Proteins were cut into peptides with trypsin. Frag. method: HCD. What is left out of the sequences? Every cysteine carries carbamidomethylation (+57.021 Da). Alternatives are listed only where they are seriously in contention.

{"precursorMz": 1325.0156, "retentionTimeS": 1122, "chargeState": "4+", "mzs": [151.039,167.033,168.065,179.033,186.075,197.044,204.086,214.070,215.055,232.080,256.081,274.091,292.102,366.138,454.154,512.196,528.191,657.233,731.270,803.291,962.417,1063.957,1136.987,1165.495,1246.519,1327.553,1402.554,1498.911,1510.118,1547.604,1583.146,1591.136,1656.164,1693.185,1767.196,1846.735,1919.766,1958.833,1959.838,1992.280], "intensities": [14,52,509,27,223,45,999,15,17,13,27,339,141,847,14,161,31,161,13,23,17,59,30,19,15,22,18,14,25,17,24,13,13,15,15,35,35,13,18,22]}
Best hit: unidentified
Precursor neutral mass: 5296.033 Da